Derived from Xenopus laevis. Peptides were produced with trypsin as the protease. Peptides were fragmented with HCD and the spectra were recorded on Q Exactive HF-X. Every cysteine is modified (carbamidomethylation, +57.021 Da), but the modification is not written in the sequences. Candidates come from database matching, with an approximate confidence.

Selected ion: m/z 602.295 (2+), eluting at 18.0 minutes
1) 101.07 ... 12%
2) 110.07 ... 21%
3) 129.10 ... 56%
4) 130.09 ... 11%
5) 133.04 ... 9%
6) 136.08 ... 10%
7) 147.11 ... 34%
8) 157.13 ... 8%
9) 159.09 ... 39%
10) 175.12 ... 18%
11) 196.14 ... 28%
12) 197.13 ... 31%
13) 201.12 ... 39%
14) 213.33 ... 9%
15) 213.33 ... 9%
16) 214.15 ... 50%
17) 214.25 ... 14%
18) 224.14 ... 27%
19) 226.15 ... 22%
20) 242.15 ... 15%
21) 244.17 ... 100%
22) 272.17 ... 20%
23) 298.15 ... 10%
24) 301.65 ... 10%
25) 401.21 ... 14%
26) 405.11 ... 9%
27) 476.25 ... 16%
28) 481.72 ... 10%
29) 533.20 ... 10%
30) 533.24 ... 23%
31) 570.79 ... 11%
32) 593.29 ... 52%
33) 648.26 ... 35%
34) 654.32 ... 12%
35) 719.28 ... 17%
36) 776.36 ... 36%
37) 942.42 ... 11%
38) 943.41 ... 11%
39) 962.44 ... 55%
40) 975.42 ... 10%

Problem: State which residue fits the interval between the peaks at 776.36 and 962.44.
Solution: The residue matching the gap of 186.08 is tryptophan (W), residue mass 186.08.

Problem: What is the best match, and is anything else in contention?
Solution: {"QLWKDCEPK": "99%"}

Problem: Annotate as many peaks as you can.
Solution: 101.07 = a1, 129.10 = y1-H2O, 130.09 = y1-NH3, 133.04 = C(cam) immonium, 147.11 = y1, 159.09 = W immonium, 214.15 = a2, 224.14 = b2-H2O, 226.15 = y2-H2O, 242.15 = b2, 244.17 = y2, 405.11 = int(DCE), 481.72 = y7²⁺, 533.20 = int(KDCE), 533.24 = y4, 593.29 = p-H2O²⁺, 648.26 = y5, 654.32 = b5-NH3, 776.36 = y6, 942.42 = b7-H2O, 962.44 = y7

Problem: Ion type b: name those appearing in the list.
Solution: b2.

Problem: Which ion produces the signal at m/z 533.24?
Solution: Peak at m/z 533.24, assigned y4: the last 4 residues (CEPK), charge 1+.

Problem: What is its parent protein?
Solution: Fetuin-B (fetub.L, A0A1L8GA27), residues 99 to 107.